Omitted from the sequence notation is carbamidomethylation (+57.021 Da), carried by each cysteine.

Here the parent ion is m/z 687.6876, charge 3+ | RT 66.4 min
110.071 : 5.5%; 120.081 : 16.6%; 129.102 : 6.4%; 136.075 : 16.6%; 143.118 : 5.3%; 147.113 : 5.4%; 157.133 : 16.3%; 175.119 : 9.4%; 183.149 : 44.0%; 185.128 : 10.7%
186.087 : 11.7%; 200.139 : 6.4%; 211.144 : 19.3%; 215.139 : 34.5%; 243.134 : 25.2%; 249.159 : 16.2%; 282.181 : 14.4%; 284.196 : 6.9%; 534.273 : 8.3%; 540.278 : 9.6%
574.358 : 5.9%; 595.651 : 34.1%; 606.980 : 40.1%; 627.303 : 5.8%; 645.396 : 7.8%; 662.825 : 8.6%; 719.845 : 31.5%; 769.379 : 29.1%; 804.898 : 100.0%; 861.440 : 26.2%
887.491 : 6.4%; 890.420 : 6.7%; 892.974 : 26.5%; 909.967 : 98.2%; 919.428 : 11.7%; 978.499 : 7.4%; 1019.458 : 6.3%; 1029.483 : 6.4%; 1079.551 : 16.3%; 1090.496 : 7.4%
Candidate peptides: {"IEPIAVNAADRYAGMGGTVR": "very likely, 90%"}
Mods: none; Elemental formula: C88H145N27O28S; Calculated mass: 2060.0473 Da; Share of listed intensity explained: 69%; Measured neutral mass: 2060.041 Da
Assigned peaks:
175.119: y1
534.273: y10++
627.303: y12++
662.825: y13++
719.845: y14++
769.379: y15++
804.898: y16++
861.440: y17++
909.967: y18++
606.980: y18+++
243.134: b2
215.139: a2
183.149: internal-PI-CO
186.087: internal-NA
211.144: internal-PI
282.181: internal-PIA
284.196: internal-IAV
136.075: Imm-Y
Another precursor seems to contribute: ALADNKTDEAFNQALATAAK (3+, m/z 688.35): y1 147.113, b2 185.128, y6 574.358, y7 645.396, y9 887.491, b10 1029.483

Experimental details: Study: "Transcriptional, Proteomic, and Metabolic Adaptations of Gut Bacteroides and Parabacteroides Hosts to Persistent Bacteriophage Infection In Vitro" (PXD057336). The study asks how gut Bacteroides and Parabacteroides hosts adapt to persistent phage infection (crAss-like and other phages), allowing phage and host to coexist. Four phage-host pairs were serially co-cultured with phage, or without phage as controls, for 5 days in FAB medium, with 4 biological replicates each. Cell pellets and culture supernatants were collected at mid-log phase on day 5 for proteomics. Proteins were cut into peptides with trypsin. Which instrument and fragmentation? Orbitrap Exploris 480 and HCD.